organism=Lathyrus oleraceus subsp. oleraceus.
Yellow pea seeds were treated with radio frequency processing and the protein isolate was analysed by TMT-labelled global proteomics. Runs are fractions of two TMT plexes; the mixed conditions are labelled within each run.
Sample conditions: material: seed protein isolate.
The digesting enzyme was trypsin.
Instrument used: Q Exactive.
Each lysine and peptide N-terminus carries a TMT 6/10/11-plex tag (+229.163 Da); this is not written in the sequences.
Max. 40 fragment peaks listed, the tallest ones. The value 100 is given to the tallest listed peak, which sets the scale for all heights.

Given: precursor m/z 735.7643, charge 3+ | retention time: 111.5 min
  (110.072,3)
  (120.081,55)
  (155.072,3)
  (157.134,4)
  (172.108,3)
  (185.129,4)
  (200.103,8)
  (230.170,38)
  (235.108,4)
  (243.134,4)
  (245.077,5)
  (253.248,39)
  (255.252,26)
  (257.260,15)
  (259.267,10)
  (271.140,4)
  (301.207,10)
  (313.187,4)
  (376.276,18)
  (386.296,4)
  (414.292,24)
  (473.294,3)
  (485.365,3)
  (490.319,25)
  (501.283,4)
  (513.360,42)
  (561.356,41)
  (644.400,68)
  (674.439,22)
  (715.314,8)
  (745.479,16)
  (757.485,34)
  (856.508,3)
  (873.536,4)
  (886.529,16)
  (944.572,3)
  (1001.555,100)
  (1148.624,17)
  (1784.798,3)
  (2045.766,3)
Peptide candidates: {"ALVMLEDFLAQALANK": 0.99}
Molecular formula: C95[13C]8H171N21[15N]2O27S
Calculated mass: 2204.2645 Da
Precursor error: +3.0 ppm
Explained intensity: 83%
Backbone bonds with an ion: 15 of 15
Protein match: Eukaryotic translation initiation factor 3 subunit C (KIW84_041346, A0A9D5AR12)
Organism: Pisum sativum
Neutral mass: 2204.271 Da
Fragment assignments: 120.081 immonium F, 157.134 LA-CO internal, 172.108 AQ-CO internal, 185.129 LA internal, 200.103 AQ internal, 230.170 whole tag, 243.134 LE internal, 245.077 ED internal, 271.140 AQA internal, 301.207 b1, 313.187 LAQ internal, 376.276 y1, 386.296 a2, 414.292 b2, 473.294 y2-NH3, 485.365 a3, 490.319 y2, 513.360 b3, 561.356 y3, 644.400 b4, 674.439 y4, 745.479 y5, 757.485 b5, 856.508 y6-NH3, 873.536 y6, 886.529 b6, 944.572 y7, 1001.555 b7, 1148.624 b8